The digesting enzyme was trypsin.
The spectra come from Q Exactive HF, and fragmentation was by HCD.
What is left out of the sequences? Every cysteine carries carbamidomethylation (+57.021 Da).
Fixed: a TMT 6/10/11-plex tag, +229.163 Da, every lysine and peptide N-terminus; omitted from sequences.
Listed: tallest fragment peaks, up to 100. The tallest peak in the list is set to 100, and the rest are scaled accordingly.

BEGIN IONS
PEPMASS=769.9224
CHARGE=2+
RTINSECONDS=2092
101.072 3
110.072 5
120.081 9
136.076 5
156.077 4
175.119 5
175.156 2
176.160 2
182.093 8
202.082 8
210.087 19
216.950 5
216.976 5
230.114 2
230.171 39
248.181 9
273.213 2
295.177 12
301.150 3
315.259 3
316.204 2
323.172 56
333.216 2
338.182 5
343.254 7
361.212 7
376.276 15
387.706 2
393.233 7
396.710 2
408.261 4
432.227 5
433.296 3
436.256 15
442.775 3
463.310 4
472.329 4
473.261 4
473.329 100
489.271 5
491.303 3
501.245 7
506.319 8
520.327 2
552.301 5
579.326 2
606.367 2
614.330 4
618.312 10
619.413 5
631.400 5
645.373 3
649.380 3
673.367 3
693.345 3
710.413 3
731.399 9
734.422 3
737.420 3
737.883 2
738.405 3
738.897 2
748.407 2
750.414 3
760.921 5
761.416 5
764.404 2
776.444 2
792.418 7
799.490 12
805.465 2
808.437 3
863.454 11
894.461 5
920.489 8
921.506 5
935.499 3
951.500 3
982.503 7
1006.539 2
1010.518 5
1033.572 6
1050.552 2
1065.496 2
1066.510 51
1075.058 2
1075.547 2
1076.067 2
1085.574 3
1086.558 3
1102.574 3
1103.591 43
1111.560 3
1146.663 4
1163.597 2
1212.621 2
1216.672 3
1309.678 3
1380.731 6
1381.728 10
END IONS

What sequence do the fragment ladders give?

Since the precursor at m/z 769.9224 has charge 2+, its neutral mass is 1537.830 Da.

With water plus a proton (19.018) as the starting point, the y ladder from the C-terminus reads:
y1 376.276: +357.258 = K(+229.16)
y2 473.329: +97.053 = P
y4 645.373: +172.044 = a gap that could be D + G
y5 808.437: +163.064 = Y
Gap between the last y ion and the whole peptide (MH+): 730.40 = residues left unassigned

We read the b series from the N-terminus, starting from a proton (1.007):
b1 361.212: +360.205 = M with the terminal +229.16
b2 489.271: +128.059 = Q
b3 618.312: +129.041 = E
b4 731.399: +113.087 = L/I
b5 894.461: +163.062 = Y
b7 1066.510: +172.049 = a gap that could be D + G
The whole peptide (MH+ - H2O) lies 454.32 above the last b ion, matching a gap that could be K(+229.16) + P

Result: MQELY[172.049 Da]PK, incomplete where a mass is shown. Leu and Ile weigh the same, so both are written L.

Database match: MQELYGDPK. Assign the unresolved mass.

172.049 Da is GD, whose residues add up to 172.048.
Whole peptide: calculated 1537.822 Da, measured 1537.830.

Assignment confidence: very high
Assigned peaks:
* 101.072 = Q immonium
* 136.076 = Y immonium
* 230.171 = intact tag
* 333.216 = a1
* 361.212 = b1
* 376.276 = y1
* 473.329 = y2
* 489.271 = b2
* 618.312 = b3
* 645.373 = y4
* 731.399 = b4
* 760.921 = precursor-H2O++
* 761.416 = precursor-NH3++
* 808.437 = y5
* 894.461 = b5
* 1066.510 = b7
Probably mixed in: YLIGEQTEK/2 at m/z 769.95, with b2 506.319, y3 606.367, y4 734.422, b5 805.465, y6 920.489, y7 1033.572, y8 1146.663